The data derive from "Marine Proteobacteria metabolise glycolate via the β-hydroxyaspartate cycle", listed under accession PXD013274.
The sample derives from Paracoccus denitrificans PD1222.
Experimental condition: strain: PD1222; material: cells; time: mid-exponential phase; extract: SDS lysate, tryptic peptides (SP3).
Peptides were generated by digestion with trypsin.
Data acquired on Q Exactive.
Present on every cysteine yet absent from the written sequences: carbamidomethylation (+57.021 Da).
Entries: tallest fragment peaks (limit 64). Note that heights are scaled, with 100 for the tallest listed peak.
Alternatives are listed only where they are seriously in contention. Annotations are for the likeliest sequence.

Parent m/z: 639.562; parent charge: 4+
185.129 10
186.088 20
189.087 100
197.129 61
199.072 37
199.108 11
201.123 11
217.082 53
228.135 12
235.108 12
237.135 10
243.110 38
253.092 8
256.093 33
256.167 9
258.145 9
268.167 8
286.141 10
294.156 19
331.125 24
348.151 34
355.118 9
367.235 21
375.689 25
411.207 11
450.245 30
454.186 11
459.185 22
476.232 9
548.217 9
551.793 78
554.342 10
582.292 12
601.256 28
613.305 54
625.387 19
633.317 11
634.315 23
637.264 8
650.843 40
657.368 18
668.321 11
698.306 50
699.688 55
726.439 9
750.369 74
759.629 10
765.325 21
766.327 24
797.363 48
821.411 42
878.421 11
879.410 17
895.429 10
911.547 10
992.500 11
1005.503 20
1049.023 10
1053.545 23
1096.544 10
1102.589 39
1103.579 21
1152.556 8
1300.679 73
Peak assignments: 450.245 -> y4; 613.305 -> y5 +Y; 750.369 -> y6 +H; 375.689 -> y6(2+); 821.411 -> y7 +A; 411.207 -> y7(2+); 1102.589 -> y10 +PAL; 551.793 -> y10(2+); 1300.679 -> y12 +PT; 650.843 -> y12(2+); 634.315 -> y17(3+); 1049.023 -> y19(2+) +PV; 699.688 -> y19(3+); 217.082 -> b2 +DT; 331.125 -> b4 +GG; 459.185 -> b5 +Q; 199.072 -> b2-H2O; 256.093 -> b3-H2O; 189.087 -> a2; 185.129 -> internal AL; 186.088 -> internal GQ; 197.129 -> internal PV; 199.108 -> internal PT; 235.108 -> internal YA; 237.135 -> internal HV; 243.110 -> internal GGQ; 256.167 -> internal ALA; 294.156 -> internal GHV; 355.118 -> internal CGH; 454.186 -> internal CGHV; 698.306 -> internal PVFCGH
Sequence: DTGGQPVFCGHVPTPALAHYAFGR (high, 90%)
Matched intensity: 68%
Observed mass: 2554.219 Da
Order taken from the database: D1-T2, P6-V7, F8-V12, P13-T14, P15-L17, A21-R24